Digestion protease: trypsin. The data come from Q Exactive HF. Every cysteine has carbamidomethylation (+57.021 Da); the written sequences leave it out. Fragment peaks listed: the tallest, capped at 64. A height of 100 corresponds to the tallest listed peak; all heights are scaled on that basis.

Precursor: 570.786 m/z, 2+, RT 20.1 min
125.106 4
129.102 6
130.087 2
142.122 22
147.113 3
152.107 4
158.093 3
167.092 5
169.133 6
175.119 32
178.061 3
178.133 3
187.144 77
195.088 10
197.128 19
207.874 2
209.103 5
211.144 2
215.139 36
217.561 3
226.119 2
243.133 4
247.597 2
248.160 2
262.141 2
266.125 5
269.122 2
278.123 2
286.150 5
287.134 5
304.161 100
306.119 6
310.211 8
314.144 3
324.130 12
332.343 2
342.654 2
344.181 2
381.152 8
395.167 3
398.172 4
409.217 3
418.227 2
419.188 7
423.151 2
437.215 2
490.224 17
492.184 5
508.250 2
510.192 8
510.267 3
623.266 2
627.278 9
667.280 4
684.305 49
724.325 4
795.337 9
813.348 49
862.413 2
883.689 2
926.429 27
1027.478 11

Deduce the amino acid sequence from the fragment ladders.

The precursor m/z of 570.786 at charge 2+ translates to a neutral mass of 1139.557 Da.

y series | from C-terminus | start H2O + H+ (19.018):
y1 175.119: +156.101 = R
y2 304.161: +129.042 = E
y3 419.188: +115.027 = D
y4 490.224: +71.036 = A
y5 627.278: +137.054 = H
y6 684.305: +57.027 = G
y7 813.348: +129.043 = E
y8 926.429: +113.081 = L/I
y9 1027.478: +101.049 = T
Delta mass, final y ion to intact peptide (MH+): 113.09 = L/I

Record: peptide ITIEGHADER, matched; mass 1139.557 Da, calculated. These steps cannot tell L from I.

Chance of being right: 0.99
Matched peaks: 158.093 is y1-NH3; 167.092 is int GH-CO; 175.119 is y1; 187.144 is a2; 195.088 is int GH; 197.128 is b2-H2O; 209.103 is int HA; 215.139 is b2; 243.133 is int IE; 266.125 is int GHA; 286.150 is y2-H2O; 287.134 is y2-NH3; 304.161 is y2; 306.119 is int EGH-H2O; 310.211 is b3-H2O; 314.144 is y5^2; 324.130 is int EGH; 342.654 is y6^2; 344.181 is int TIE; 381.152 is int GHAD; 395.167 is int EGHA; 398.172 is y7-H2O^2; 419.188 is y3; 437.215 is int IEGH; 490.224 is y4; 627.278 is y5; 667.280 is y6-NH3; 684.305 is y6; 795.337 is y7-H2O; 813.348 is y7; 926.429 is y8; 1027.478 is y9